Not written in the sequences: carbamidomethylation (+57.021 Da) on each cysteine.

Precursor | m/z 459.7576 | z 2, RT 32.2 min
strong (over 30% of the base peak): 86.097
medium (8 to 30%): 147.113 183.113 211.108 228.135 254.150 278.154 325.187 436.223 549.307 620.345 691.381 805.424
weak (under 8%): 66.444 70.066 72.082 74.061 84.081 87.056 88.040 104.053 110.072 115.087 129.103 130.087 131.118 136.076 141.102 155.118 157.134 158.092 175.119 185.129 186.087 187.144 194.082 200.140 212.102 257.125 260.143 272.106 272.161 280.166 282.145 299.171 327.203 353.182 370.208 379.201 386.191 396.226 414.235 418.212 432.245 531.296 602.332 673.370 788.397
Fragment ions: 74.061 (Imm-T), 84.081 (Imm-K-NH3), 86.097 (Imm-L/I), 87.056 (Imm-N), 104.053 (Imm-M), 129.103 (y1-H2O), 130.087 (y1-NH3), 147.113 (y1), 157.134 (AI-CO internal), 158.092 (NA-CO internal), 185.129 (AI internal), 186.087 (NA internal), 200.140 (a2), 211.108 (b2-NH3), 228.135 (b2), 254.150 (IGT-H2O internal), 257.125 (NAA internal), 260.143 (y2-H2O), 272.161 (IGT internal), 278.154 (y2), 282.145 (b3-NH3), 299.171 (b3), 353.182 (b4-NH3), 370.208 (b4), 379.201 (y3), 418.212 (y4-H2O), 436.223 (y4), 531.296 (y5-H2O), 549.307 (y5), 602.332 (y6-H2O), 620.345 (y6), 673.370 (y7-H2O), 691.381 (y7), 788.397 (y8-NH3), 805.424 (y8)
Proposed peptide: LNAAIGTMK, probability 99%
Modifications: none; Theoretical neutral mass: 917.5004 Da; Share of listed intensity explained: 82%; Cleavages seen: 8 of 8; Protein's organism: Paracoccus denitrificans; Neutral mass: 917.501 Da

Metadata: The sample was prepared from Paracoccus denitrificans PD1222. For digestion, trypsin was used. Acquisition was done on Q Exactive.